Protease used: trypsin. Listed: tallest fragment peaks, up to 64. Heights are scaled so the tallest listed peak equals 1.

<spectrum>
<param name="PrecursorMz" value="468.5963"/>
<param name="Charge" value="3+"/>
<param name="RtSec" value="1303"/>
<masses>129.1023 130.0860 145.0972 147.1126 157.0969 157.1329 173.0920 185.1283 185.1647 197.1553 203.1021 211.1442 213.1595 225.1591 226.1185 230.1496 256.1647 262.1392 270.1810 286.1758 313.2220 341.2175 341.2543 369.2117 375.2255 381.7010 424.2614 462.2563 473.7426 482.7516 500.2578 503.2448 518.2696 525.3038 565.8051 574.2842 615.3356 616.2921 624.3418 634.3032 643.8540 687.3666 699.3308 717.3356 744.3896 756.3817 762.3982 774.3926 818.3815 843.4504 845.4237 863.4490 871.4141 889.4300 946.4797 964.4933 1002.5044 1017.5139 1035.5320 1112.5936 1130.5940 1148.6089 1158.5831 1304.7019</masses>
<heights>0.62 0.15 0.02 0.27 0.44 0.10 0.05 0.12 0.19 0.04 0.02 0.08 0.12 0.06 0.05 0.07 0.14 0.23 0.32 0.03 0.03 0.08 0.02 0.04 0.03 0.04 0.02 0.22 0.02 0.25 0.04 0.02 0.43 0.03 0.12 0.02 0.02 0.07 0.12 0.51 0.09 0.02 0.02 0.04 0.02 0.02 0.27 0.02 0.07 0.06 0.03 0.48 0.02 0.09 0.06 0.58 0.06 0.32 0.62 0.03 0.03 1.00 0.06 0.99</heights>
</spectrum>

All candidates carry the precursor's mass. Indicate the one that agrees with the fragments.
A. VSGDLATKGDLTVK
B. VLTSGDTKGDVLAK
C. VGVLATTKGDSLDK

C, VGVLATTKGDSLDK. Tally of matched b and y ions: 3 for A, 3 for B and 17 for C.

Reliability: confident
Annotated peaks:
a2 129.1023
y1-NH3 130.0860
int AT-CO 145.0972
y1 147.1126
b2 157.0969
int LA-CO 157.1329
int AT 173.0920
int LA 185.1283
int VL-CO 185.1647
int TT 203.1021
int VL 213.1595
int TK 230.1496
b3 256.1647
y2 262.1392
int GVL 270.1810
int LAT 286.1758
int GVLA 341.2175
y3 375.2255
y7++ 381.7010
y4 462.2563
y9-H2O++ 473.7426
y9++ 482.7516
y10++ 518.2696
y11-H2O++ 565.8051
y12-H2O++ 615.3356
y6-H2O 616.2921
y12++ 624.3418
y6 634.3032
y13-H2O++ 643.8540
y7-H2O 744.3896
y7 762.3982
y8 863.4490
y9-H2O 946.4797
y9 964.4933
y10-H2O 1017.5139
y10 1035.5320
y11-H2O 1130.5940
y11 1148.6089
y13 1304.7019